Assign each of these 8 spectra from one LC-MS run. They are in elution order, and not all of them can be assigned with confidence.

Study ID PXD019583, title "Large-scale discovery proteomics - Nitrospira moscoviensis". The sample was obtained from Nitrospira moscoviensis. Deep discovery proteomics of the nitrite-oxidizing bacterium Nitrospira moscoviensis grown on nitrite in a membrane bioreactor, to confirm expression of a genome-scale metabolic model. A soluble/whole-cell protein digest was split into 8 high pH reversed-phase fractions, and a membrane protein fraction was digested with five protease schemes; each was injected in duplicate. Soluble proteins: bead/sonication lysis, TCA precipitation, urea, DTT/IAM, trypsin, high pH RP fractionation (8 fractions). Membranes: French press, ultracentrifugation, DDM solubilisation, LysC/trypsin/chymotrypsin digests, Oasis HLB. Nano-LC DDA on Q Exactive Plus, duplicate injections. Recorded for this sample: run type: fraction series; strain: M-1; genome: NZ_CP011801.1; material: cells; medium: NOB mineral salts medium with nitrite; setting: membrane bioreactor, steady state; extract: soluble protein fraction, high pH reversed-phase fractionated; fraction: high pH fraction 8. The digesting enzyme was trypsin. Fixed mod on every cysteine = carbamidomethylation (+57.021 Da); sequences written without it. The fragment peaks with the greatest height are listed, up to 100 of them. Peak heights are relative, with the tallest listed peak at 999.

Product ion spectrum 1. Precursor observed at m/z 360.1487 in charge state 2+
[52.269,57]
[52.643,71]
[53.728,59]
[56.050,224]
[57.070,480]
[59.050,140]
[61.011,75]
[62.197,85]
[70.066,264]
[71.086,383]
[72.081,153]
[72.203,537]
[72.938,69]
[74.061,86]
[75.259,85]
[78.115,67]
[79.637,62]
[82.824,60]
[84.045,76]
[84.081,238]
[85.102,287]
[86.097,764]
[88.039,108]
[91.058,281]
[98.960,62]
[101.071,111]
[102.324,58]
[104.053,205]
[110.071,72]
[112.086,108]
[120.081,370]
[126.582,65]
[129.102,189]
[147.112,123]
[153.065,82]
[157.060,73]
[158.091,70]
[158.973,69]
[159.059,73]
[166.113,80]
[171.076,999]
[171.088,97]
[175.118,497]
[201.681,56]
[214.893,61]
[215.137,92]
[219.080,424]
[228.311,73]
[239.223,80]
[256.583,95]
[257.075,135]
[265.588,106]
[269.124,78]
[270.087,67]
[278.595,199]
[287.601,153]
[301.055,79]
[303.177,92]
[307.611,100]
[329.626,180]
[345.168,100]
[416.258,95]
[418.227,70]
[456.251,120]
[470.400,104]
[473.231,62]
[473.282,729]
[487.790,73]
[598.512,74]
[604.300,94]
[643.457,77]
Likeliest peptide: unassigned
Precursor neutral mass: 718.283 Da

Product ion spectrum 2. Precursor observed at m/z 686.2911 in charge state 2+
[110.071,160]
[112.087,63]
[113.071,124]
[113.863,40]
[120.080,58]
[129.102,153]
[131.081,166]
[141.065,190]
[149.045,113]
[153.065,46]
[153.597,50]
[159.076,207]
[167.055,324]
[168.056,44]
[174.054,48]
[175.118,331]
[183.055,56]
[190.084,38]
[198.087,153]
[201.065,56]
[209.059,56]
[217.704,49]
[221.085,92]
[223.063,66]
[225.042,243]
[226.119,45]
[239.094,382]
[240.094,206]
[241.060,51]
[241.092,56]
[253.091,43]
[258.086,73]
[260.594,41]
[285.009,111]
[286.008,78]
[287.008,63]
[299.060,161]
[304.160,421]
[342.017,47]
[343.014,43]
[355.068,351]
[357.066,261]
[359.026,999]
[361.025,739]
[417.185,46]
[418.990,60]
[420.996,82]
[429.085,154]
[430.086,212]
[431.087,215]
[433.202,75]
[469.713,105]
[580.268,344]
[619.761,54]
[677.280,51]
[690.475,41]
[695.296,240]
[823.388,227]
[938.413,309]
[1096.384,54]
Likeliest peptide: no confident match
Precursor neutral mass: 1370.568 Da

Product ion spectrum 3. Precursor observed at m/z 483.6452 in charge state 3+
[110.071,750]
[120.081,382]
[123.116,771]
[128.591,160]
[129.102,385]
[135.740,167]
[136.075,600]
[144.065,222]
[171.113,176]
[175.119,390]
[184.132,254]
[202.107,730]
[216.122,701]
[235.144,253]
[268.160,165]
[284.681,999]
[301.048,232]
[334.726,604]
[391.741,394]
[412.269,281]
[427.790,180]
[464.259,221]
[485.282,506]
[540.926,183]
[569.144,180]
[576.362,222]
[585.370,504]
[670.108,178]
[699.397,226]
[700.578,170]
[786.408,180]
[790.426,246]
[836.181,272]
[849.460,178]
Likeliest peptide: not identified
Precursor neutral mass: 1447.914 Da

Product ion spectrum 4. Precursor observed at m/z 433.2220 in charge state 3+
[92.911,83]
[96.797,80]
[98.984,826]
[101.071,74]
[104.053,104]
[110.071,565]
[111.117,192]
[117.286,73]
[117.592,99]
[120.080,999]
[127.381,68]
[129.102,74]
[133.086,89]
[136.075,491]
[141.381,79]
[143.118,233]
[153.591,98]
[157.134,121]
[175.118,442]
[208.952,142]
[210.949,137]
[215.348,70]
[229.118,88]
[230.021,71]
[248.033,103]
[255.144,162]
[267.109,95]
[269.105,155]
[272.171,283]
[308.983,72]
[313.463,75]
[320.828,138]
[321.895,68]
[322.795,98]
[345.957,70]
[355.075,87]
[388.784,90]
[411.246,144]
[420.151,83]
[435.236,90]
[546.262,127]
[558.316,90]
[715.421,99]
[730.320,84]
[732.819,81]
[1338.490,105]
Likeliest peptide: no reliable match
Precursor neutral mass: 1296.644 Da

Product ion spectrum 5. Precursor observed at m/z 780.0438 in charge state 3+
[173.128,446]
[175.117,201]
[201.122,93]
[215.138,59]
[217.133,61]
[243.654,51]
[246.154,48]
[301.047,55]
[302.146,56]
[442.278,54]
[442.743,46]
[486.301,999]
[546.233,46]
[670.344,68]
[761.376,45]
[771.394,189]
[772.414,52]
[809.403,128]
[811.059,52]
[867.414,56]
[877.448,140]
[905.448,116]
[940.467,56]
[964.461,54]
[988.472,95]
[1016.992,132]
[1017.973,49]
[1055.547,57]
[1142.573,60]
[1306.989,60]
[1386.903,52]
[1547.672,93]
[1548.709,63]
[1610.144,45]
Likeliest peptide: unidentified
Precursor neutral mass: 2337.110 Da

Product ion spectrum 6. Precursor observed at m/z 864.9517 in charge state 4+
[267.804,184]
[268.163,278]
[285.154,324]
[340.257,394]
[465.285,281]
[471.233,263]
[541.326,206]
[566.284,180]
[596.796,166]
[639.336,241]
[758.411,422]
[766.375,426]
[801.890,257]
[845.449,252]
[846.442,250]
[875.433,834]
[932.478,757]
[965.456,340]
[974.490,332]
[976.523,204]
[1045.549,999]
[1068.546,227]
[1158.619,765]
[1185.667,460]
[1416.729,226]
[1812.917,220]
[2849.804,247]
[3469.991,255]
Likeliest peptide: unknown
Precursor neutral mass: 3455.778 Da
Part of the spectrum fits: VGQWVLAVGNPFGLDR, 2+, precursor 864.46. Ions: b3 285.154, b4 471.233, y8 875.433, y10 1045.549, y11 1158.619

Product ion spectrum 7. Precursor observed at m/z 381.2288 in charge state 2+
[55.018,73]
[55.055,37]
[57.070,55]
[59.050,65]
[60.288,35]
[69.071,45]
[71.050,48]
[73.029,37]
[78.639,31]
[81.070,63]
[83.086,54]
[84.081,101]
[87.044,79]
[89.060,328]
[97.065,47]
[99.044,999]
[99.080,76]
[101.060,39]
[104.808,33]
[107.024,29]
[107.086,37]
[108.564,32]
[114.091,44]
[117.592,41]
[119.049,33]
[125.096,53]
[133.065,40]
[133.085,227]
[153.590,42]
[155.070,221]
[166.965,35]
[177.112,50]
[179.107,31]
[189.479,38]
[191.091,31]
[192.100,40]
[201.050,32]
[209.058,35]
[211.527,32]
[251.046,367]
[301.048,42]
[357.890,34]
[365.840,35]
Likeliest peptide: unidentified
Precursor neutral mass: 760.443 Da

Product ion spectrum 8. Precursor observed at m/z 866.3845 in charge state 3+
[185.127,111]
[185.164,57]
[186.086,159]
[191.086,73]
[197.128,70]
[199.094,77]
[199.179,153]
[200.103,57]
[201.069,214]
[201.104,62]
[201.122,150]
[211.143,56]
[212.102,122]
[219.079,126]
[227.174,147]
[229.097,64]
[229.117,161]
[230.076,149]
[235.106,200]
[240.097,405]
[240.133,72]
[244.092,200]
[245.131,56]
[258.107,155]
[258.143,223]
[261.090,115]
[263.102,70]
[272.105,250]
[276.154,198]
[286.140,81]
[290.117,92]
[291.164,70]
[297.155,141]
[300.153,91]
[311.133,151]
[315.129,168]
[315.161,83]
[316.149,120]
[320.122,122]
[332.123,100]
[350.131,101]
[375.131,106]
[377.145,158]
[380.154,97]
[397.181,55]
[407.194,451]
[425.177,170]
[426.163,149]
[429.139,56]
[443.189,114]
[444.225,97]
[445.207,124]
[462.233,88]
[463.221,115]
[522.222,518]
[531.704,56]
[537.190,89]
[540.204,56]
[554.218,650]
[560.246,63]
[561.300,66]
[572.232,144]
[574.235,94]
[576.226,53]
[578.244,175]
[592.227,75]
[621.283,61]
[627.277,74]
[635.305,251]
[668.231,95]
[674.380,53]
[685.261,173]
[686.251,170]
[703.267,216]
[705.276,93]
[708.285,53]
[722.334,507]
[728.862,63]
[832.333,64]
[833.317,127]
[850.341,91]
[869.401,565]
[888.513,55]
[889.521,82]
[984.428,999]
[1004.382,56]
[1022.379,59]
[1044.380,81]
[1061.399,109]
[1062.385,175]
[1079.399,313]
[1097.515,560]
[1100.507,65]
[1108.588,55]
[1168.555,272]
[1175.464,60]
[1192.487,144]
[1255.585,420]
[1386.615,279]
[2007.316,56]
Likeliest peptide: unidentified
Precursor neutral mass: 2596.132 Da